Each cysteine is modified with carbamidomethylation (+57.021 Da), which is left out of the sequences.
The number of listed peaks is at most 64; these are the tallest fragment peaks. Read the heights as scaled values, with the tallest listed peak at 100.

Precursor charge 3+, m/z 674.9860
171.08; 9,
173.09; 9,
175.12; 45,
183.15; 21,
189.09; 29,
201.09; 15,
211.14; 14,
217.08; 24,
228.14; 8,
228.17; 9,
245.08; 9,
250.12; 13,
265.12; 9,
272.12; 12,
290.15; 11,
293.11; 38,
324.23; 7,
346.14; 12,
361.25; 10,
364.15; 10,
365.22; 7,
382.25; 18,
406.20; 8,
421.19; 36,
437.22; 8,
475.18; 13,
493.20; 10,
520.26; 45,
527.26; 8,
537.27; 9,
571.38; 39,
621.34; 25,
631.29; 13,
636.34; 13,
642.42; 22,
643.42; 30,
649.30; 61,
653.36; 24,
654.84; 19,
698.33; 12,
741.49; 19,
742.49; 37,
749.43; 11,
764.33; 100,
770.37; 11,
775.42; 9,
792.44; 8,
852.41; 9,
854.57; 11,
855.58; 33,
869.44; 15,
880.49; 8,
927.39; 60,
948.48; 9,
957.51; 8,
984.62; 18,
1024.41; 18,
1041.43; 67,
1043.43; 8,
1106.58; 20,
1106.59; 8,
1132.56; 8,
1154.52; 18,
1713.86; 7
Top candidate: SEPIK[+43.0058]GDVLNYDEVMDR
Reliability: fairly high
Lower-ranked matches: n/a
Modifications: carbamylation on K5
Elemental formula: C85H135N23O32S
Theoretical neutral mass: 2021.9364 Da
Error: -0.1 ppm
Intensity explained: 54%
Backbone bonds with an ion: 11 of 16
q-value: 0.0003
Measured neutral mass: 2021.936 Da
Order taken from the database: S1-E2, P3-D7
Identified fragments:
ion	m/z
y1	175.12
int. PI-28	183.15
a2	189.09
int. PI	211.14
b2	217.08
int. LN	228.14
int. DE	245.08
int. GDV	272.12
y2	290.15
int. PIK[+43.0058]	382.25
y3	421.19
int. DEVM	475.18
y4	520.26
y5-18	631.29
y5	649.30
int. PIK[+43.0058]GDV	653.36
y6	764.33
b7	770.37
b8-17	852.41
b8	869.44
y7	927.39
y8-17	1024.41
y8	1041.43
y9	1154.52

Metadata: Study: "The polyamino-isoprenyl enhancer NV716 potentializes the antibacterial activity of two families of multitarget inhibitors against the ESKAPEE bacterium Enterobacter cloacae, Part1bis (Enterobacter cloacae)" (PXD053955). Species: Enterobacter cloacae. Recorded for this sample: strain: ATCC 23355; material: cell lysate; extract: streptavidin enrichment of click-labelled proteins. Enzyme: trypsin. The instrument was Q Exactive Plus. Peaks come from MaxQuant's processed lists, in which most multiply charged fragments are given as 1+.